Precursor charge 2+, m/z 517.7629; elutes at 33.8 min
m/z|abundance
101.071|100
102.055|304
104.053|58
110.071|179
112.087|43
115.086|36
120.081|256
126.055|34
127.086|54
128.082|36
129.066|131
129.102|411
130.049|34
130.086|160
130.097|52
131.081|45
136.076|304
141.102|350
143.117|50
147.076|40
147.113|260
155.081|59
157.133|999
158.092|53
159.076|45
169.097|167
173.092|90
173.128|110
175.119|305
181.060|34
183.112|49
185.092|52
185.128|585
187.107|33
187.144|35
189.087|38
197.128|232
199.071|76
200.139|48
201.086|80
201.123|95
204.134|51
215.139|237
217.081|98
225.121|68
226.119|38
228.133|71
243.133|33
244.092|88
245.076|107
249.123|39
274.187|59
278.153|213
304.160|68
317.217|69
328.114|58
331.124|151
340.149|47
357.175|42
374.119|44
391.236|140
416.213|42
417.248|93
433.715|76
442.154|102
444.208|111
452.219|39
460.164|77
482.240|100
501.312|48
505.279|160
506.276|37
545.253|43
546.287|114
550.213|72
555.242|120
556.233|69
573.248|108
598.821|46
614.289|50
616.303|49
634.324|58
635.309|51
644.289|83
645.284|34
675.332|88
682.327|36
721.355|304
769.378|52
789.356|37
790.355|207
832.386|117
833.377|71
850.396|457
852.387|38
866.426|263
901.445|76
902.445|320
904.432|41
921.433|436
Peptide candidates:
1. LAESENLMK [99%]
Modifications: none; Explained intensity: 43%; Bond coverage: 8 of 8; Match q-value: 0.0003; Observed mass: 1033.511 Da; Order not shown by the fragments: none
Explained peaks:
102.055: imm E
104.053: imm M
129.102: y1-18
130.086: y1-17
147.113: y1
157.133: a2
185.128: b2
278.153: y2
331.124: int. SEN
357.175: int. ENL
391.236: y3
444.208: int. SENL
452.219: y8-18(2+)
460.164: int. ESEN
505.279: y4
634.324: y5
644.289: b6
721.355: y6
832.386: y7-18
833.377: y7-17
850.396: y7
921.433: y8

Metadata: The sample derives from Drosophila melanogaster. Proteins were digested with trypsin. Spectra were acquired by HCD fragmentation; the instrument was Q Exactive.